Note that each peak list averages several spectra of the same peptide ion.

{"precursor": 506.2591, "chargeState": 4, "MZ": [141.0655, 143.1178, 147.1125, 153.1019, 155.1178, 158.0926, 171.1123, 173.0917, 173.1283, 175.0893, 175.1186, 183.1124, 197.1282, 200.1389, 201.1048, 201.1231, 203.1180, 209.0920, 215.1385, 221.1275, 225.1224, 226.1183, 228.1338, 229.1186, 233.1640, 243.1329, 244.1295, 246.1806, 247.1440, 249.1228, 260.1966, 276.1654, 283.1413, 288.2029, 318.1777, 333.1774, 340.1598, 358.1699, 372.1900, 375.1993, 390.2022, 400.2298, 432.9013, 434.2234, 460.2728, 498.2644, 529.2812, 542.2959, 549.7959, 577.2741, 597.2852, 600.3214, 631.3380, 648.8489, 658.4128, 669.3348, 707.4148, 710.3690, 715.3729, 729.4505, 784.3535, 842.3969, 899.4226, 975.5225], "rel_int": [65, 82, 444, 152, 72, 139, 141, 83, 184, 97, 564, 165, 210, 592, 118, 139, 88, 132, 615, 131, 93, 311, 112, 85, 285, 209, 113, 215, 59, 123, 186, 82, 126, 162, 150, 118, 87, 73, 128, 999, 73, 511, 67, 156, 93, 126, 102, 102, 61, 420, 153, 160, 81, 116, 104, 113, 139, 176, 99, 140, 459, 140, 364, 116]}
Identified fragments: y1 147.11 | a2 215.14 | b2-H2O 225.12 | b2 243.13 | y2-NH3 244.13 | y3 318.18 | y4-NH3 358.17 | b3-H2O 372.19 | y4 375.20 | b3 390.20 | int(KRD) 400.23 | b9-H2O++ 549.80 | y6 577.27 | b10-H2O++ 600.32 | b11-H2O++ 648.85
Proposed sequence: EIFIKRDDVTPMAMGGNK (good)
Calculated mass: 2021.0074 Da | Protein's organism: Escherichia coli

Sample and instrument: Taxon: Escherichia coli. Fragmentation = HCD.